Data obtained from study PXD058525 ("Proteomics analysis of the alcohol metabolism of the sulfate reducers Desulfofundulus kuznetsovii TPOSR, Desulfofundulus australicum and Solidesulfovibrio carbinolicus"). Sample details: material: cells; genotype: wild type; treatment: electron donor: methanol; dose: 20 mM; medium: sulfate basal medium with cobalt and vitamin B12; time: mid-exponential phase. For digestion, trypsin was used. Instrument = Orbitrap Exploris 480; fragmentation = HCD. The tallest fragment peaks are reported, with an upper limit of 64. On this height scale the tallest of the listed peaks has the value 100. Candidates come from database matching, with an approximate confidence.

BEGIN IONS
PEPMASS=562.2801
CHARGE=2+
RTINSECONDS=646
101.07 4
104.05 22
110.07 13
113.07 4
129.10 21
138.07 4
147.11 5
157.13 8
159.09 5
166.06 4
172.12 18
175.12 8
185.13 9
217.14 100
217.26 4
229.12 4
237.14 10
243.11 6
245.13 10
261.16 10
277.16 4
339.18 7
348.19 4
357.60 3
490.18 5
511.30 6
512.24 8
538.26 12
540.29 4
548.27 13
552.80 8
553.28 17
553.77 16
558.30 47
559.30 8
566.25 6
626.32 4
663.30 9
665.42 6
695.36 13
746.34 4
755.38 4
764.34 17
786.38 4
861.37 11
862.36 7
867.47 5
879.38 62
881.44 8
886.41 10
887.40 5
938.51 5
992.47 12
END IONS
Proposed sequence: GGQWHPASAGR
Confidence: high
Theoretical neutral mass: 1122.5319 Da | Precursor mass error: +12.2 ppm | Share of listed intensity explained: 25% | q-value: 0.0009 | Source protein: Resolvase (C3Y92_08425, A0A4P6HJ82) | Position in protein: 207-217
Fragment matches:
mz,ion
101.07,Q immonium
110.07,H immonium
159.09,W immonium
175.12,y1
243.11,b3
339.18,y7-H2O(2+)
348.19,y7(2+)
538.26,a5
540.29,y6-H2O
558.30,y6
566.25,b5
663.30,b6
695.36,y7
881.44,y8
992.47,y9-NH3